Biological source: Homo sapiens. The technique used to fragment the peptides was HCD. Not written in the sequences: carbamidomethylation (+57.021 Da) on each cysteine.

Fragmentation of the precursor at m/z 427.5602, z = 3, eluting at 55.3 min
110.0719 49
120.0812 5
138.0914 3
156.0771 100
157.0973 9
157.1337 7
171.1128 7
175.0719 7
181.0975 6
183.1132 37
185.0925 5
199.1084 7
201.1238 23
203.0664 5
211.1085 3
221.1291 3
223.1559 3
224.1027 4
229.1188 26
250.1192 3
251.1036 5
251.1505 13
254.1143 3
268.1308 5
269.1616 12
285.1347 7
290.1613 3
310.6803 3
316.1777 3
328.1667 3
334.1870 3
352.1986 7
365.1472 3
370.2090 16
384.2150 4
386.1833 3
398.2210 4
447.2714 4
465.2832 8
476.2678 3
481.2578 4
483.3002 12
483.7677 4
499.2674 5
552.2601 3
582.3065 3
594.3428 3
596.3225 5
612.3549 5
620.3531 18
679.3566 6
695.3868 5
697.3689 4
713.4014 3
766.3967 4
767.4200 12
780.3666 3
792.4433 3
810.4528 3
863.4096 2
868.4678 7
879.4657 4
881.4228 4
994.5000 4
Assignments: y1 156.0771 | y2 269.1616 | y3 370.2090 | y5 620.3531 | y5++ 310.6803 | y6 767.4200 | y6++ 384.2150 | y7 868.4678 | b2 229.1188 | y2-H2O 251.1505 | y3-H2O 352.1986 | y4-H2O 465.2832 | b2-H2O 211.1085 | b7-H2O 780.3666 | b9-H2O 994.5000 | a2 201.1238 | internal-SP-CO 157.0973 | internal-PT-CO 171.1128 | internal-DS-CO 175.0719 | internal-PT-H2O 181.0975 | internal-SP 185.0925 | internal-PT 199.1084 | internal-DS 203.0664 | internal-FH 285.1347 | internal-TFH 386.1833 | internal-FHL 398.2210 | internal-TFHL 499.2674 | internal-PTFHL 596.3225 | internal-PTFHLT 697.3689 | H immonium 110.0719 | F immonium 120.0812
First choice: LDSPTFHLTLH
Confidence: secure
Formula: C59H89N15O17; Theoretical neutral mass: 1279.6561 Da; Precursor mass error: +2.1 ppm; Share of listed intensity explained: 70%; Bonds covered: 7 of 10; Protein match: Basal cell adhesion molecule (BCAM, P50895); Protein positions: 251-261; Taxon: Homo sapiens; Stretches of unproven order: L1-D2, S3-P4, H7-L8